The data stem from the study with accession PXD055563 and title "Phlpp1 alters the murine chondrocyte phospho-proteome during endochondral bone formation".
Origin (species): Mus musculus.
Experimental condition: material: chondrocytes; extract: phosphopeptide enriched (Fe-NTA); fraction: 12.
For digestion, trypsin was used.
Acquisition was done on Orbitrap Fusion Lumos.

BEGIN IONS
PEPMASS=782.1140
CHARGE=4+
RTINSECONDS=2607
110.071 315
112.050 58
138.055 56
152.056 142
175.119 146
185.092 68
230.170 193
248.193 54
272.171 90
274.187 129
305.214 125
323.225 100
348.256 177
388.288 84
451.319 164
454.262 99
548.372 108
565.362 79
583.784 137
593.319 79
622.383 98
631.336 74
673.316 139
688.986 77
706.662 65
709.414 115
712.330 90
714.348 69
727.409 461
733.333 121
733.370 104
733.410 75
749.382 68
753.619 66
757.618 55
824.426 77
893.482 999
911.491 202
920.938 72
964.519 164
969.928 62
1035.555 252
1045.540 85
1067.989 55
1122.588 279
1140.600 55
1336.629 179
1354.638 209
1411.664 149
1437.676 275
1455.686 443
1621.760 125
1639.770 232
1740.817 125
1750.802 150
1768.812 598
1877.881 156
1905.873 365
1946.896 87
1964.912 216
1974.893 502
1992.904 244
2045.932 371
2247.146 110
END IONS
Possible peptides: {"[TMTpro]-SRDESASETSTPSEHSAAPS[Phospho]PQVEVR": "90%"}
Calculated monoisotopic mass: 3124.4271 Da; Error: -0.1 ppm; Backbone bonds with an ion: 11 of 25; Organism: Mus musculus; Stretches of unproven order: S1-E8, T9-S10, P12-S13, P19-S20, P21-E24
What each peak is: 175.119 y1 | 274.187 y2 | 727.409 y6 | 583.784 b8(2+) | 1354.638 b10 | 1455.686 b11 | 1639.770 b13 | 1768.812 b14 | 1905.873 b15 | 1992.904 b16 | 1067.989 b18(2+) | 712.330 b18(3+) | 893.482 y8-H3PO4 | 964.519 y9-H3PO4 | 1035.555 y10-H3PO4 | 1122.588 y11-H3PO4 | 1336.629 b10-H2O | 1437.676 b11-H2O | 1621.760 b13-H2O | 1750.802 b14-H2O | 1974.893 b16-H2O | 2045.932 b17-H2O | 1740.817 a14 | 1877.881 a15 | 1964.912 a16 | 757.618 precursor-H3PO4(4+) | 185.092 internal PS | 110.071 Imm-H | 305.214 cleaved tag